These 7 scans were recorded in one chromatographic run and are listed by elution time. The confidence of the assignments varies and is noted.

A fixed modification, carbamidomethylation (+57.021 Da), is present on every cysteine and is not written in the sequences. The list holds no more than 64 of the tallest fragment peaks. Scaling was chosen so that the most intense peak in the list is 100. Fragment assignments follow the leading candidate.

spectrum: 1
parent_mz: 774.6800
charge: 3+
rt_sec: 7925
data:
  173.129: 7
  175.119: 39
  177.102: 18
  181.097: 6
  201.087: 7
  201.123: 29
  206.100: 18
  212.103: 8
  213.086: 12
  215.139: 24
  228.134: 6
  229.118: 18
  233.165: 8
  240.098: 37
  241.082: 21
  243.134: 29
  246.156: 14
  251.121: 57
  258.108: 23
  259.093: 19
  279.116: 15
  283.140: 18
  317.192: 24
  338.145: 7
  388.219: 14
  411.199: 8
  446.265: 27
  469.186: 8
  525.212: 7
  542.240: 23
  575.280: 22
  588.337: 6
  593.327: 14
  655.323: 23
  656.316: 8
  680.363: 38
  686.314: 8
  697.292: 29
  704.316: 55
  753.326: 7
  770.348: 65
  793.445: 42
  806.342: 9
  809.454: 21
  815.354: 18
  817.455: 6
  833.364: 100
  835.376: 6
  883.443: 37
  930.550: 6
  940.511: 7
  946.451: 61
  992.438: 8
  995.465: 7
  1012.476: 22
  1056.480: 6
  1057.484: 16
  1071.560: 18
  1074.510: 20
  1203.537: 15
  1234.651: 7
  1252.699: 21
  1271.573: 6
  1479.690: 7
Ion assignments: 175.12 y1 +R; 246.16 y2 +A; 317.19 y3 +A; 575.28 y5 +EE; 704.32 y6 +E; 833.36 y7 +E; 946.45 y8 +L; 1074.51 y9 +Q; 1203.54 y10 +E; 686.31 y6-H2O; 815.35 y7-H2O; 1056.48 y9-H2O; 1057.48 y9-NH3
Top hit: [Carbamyl]-MAQQM[Oxidation]LDLEEQLEEEEAAR
Match probability: 75%
Runners-up: [Carbamyl]-M[Oxidation]AQQMLDLEEQLEEEEAAR (25%)
The site of the modification is ambiguous.

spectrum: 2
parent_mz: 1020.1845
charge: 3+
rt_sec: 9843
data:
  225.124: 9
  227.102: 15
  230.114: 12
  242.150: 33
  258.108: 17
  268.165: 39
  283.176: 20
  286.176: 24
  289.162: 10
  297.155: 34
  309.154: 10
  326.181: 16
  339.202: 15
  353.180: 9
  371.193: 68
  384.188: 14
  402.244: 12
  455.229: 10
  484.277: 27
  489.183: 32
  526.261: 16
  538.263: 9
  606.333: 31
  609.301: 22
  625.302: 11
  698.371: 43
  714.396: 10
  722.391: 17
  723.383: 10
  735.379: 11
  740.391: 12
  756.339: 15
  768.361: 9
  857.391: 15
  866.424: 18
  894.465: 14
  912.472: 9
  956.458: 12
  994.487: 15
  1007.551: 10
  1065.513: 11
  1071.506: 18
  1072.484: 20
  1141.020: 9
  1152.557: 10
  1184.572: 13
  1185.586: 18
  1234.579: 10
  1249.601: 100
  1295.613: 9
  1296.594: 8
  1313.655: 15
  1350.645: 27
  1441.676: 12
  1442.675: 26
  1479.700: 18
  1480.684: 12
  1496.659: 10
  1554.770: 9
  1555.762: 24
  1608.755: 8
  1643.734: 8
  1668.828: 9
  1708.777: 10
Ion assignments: 289.16 y2 +NR; 402.24 y3 +L; 606.33 y5 +GF; 735.38 y6 +E; 866.42 y7 +M; 994.49 y8 +Q; 1065.51 y9 +A; 1152.56 y10 +S; 1249.60 y11 +P; 625.30 y11^2+; 1350.65 y12 +T; 1479.70 y13 +E; 1708.78 y15 +TQ; 286.18 b3 +TAL; 740.39 b8; 912.47 b10 +AT; 268.17 b3-H2O; 722.39 b8-H2O; 894.47 b10-H2O; 1007.55 b11-H2O; 230.11 int. SAA; 297.16 int. PAQ; 384.19 int. PAQS; 526.26 int. PAQSAA
Top hit: TALPAQSAATLPARTQETPSAQMEGFLNR selected as M+1
Match probability: 85%
Residues whose order the peaks leave open: T1-L3, P4-A8, A9-T10, L11-R14, T15-Q16, G25-F26, N28-R29

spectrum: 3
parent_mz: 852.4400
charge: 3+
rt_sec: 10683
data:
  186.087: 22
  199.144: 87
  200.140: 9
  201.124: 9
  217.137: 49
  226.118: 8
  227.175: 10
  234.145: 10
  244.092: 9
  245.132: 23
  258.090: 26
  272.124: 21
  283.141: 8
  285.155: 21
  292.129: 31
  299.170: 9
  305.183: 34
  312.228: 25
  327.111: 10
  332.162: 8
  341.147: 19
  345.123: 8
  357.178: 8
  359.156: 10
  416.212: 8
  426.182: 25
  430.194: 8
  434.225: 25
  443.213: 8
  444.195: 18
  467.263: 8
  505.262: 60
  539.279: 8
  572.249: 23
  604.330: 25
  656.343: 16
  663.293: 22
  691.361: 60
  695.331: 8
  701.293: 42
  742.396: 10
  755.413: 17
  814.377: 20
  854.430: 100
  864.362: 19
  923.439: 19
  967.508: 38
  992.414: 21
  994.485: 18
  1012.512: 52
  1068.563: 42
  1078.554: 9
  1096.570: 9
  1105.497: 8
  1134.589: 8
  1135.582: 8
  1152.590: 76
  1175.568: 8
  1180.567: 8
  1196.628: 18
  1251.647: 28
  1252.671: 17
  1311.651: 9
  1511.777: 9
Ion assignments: 234.15 y2 +SK; 305.18 y3 +A; 434.23 y4 +E; 505.26 y5 +A; 604.33 y6 +V; 691.36 y7 +S; 854.43 y8 +Y; 967.51 y9 +L; 1152.59 y11 +GQ; 1251.65 y12 +V; 199.14 b2 +VV; 312.23 b3 +L; 656.34 b6 +PCS; 755.41 b7 +V; 1012.51 b9 +QE; 1175.57 b10 +Y; 416.21 y4-H2O; 539.28 y10-H2O^2+; 1134.59 y11-H2O; 186.09 int. GQ; 258.09 int. PC; 272.12 int. AEA; 285.16 int. QVG; 292.13 int. YQ; 299.17 int. GQL; 327.11 int. PCS-H2O; 345.12 int. PCS; 357.18 int. VQE; 359.16 int. AEAS; 572.25 int. PCSVQ; 701.29 int. PCSVQE; 1135.58 y11-H2O 13C
Top hit: VVLPCSVQEYQVGQLYSVAEASK selected as M+1
Match probability: 90%
Residues whose order the peaks leave open: P4-S6, Q8-E9, G13-Q14, S22-K23

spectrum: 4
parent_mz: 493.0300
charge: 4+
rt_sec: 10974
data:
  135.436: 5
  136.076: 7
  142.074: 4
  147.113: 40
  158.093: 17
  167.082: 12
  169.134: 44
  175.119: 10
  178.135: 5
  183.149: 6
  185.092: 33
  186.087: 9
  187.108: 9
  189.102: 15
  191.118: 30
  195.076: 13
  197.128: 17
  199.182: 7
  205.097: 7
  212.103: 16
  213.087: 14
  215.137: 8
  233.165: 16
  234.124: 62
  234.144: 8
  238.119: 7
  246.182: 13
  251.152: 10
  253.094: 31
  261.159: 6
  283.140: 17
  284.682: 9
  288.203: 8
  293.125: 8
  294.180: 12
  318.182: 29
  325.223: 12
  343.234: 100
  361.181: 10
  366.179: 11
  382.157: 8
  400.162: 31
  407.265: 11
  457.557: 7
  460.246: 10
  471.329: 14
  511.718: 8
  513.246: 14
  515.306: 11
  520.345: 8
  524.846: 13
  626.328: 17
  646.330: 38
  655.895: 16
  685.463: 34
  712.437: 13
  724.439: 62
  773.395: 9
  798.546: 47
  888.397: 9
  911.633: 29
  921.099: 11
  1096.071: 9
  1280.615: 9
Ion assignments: 147.11 y1 +K; 246.18 y2 +V; 343.23 y3 +P; 471.33 y4 +K; 685.46 y6 +TL; 798.55 y7 +L; 911.63 y8 +L; 524.85 y9^2+ +H; 655.90 y11^2+ +FD; 712.44 y12^2+ +L; 213.09 b2 +DP; 325.22 y3-H2O; 195.08 b2-H2O; 185.09 a2; 283.14 int. PNA; 366.18 int. DHL; 400.16 int. FDH; 513.25 int. LFDH
Top hit: DPNAFLFDHLLTLKPVK selected as M+1
Match probability: 90%
Residues whose order the peaks leave open: D1-P2, N3-F5, F7-D8, T12-L13

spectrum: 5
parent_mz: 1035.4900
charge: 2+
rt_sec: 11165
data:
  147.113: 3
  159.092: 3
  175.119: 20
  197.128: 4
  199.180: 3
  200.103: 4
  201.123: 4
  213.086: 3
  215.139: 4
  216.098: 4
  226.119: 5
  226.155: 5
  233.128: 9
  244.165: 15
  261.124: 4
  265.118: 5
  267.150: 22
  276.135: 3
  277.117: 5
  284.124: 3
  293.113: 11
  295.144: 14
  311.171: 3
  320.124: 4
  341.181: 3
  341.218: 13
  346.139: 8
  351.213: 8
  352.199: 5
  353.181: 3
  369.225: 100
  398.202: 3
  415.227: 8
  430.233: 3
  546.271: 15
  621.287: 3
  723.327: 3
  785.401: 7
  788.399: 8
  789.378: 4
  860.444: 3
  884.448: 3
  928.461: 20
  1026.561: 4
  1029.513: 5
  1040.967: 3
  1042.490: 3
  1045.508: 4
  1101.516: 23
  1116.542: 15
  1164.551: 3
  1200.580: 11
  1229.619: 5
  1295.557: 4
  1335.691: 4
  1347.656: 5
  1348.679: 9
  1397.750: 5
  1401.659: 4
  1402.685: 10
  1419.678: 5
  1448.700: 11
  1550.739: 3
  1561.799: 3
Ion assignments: 175.12 y1 +R; 369.23 y3 +PP; 785.40 y7; 1101.52 y10 +GCV; 1200.58 y11 +V; 1347.66 y12 +F; 1448.70 y13 +T; 1561.80 y14 +L; 293.11 b2 +YE; 723.33 b6; 351.21 y3-H2O; 352.20 y3-NH3; 265.12 a2
Top hit: YETN[Deamidated]LTFVGCVGMLDPPR
Match probability: 60%
Runners-up: YETNLTFVGCVGMLDPPR selected as M+1 (40%)
The 1 Da shift has two readings: isotope or deamidation.

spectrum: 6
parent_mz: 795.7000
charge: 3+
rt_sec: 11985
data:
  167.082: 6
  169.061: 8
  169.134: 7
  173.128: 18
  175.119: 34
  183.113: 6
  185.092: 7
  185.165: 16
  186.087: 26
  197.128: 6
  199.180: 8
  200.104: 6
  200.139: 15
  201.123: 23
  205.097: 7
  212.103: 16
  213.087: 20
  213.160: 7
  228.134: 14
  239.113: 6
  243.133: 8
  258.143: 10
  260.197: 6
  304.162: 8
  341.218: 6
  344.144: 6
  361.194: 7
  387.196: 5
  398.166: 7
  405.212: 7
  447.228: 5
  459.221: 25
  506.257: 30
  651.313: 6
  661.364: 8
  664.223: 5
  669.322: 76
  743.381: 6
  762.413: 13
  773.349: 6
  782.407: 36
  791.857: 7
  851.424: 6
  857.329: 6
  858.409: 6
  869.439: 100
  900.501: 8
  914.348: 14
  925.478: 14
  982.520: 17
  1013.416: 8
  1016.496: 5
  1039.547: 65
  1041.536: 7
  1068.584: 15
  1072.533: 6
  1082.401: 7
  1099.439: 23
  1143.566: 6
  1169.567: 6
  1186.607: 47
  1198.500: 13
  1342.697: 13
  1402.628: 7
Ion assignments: 175.12 y1 +R; 304.16 y2 +E; 405.21 y3 +T; 506.26 y4 +T; 669.32 y5 +Y; 782.41 y6 +L; 869.44 y7 +S; 982.52 y8 +L; 1039.55 y9 +G; 1186.61 y10 +F; 1342.70 y12 +GV; 186.09 b2 +AN; 398.17 b4 +PD; 1099.44 b10; 1198.50 b11 +V; 387.20 y3-H2O; 651.31 y5-H2O; 851.42 y7-H2O; 169.06 b2-NH3; 1082.40 b10-NH3; 173.13 int. LS-CO; 183.11 int. LS-H2O; 185.09 int. PD-CO; 201.12 int. LS; 205.10 int. FG; 212.10 int. NP; 213.09 int. PD; 258.14 int. GLS
Top hit: ANPDPNCCLGVFGLSLYTTER selected as M+1
Match probability: 70%
Runners-up: ANPDPN[Deamidated]CCLGVFGLSLYTTER (15%)
The 1 Da shift has two readings: isotope or deamidation.

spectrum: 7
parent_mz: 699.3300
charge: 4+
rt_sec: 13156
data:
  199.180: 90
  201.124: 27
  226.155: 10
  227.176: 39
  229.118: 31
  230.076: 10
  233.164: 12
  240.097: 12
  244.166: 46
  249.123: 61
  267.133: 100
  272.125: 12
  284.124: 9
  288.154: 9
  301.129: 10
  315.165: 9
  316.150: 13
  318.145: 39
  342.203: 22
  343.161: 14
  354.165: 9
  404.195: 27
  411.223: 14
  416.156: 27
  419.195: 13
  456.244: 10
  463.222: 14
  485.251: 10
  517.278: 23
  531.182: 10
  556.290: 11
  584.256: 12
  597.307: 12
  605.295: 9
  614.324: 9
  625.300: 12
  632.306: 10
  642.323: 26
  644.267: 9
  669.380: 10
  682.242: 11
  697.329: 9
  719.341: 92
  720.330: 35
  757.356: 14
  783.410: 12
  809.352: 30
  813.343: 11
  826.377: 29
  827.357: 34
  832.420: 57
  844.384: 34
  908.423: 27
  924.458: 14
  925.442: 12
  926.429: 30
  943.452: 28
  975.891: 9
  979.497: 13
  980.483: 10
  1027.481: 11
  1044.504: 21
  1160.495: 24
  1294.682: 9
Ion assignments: 244.17 y2 +PK; 404.20 y3 +C; 517.28 y4 +I; 632.31 y5 +D; 719.34 y6 +S; 832.42 y7 +I; 979.50 y8 +F; 697.33 y12^2+; 926.43 y17^2+; 485.25 b4; 556.29 b5 +A; 669.38 b6 +L; 783.41 b7 +N; 943.45 b8 +C; 1160.50 b10 +CG; 908.42 b17^2+; 226.16 y2-H2O; 925.44 b8-H2O; 463.22 b8-H2O^2+; 316.15 int. ISD; 343.16 int. GGVE
Top hit: AIHYALNCCGLAGGVEQ[Deamidated]FISDICPK
Match probability: 90%
Runners-up: AIHYALNCCGLAGGVEQFISDICPK selected as M+1 (5%)
The 1 Da shift has two readings: isotope or deamidation.
Residues whose order the peaks leave open: A1-Y4, C9-G10, L11-G13, G14-Q17, P24-K25

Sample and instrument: The biological source of the sample is Homo sapiens. Digestion enzyme: trypsin. The method of fragmentation was HCD.